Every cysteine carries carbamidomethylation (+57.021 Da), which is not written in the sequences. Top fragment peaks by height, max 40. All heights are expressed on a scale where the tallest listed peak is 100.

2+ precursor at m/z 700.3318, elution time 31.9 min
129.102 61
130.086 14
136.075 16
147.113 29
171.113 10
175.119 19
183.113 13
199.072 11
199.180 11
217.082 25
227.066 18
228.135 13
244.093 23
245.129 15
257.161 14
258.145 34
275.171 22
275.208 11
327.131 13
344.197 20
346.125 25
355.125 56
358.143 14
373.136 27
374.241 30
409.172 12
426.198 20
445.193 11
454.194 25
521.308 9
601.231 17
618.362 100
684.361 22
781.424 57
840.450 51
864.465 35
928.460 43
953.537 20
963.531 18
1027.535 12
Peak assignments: y1 (147.113); y2 (275.171); y3 (374.241); y4 (521.308); y5 (618.362); y6 (781.424); y7 (928.460); y8 (1027.535); b3 (373.136); y1-H2O (129.102); y1-NH3 (130.086); y2-H2O (257.161); y2-NH3 (258.145); y7-CH4SO (864.465); y8-CH4SO (963.531); b2-H2O (227.066); b3-H2O (355.125); b4-H2O (454.194); b5-H2O (601.231); a2 (217.082); QV internal (228.135); DQ internal (244.093); PF internal (245.129); PFV internal (344.197); immonium Y (136.075)
Peptide matches:
#1 EDQVM[Oxidation]YPFVQK: 99%
Modified residues: oxidation on M5; Molecular formula: C63H94N14O20S; Precursor error: +0.1 ppm; Intensity explained: 73%; Bond coverage: 8 of 10; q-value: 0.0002; Protein: Histidine ammonia-lyase (Fjoh_1109, A5FKY3); Position in protein: 488-498; Organism: Flavobacterium johnsoniae
Looks chimeric with: TDEVLGVHMIGAR (2+), giving y1 (175.119); b3 (346.125); b4 (445.193); y6 (684.361); y8 (840.450); y9 (953.537)

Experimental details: The biological material was derived from Flavobacterium johnsoniae UW101. Enzyme: trypsin. Source instrument: Orbitrap Fusion Lumos.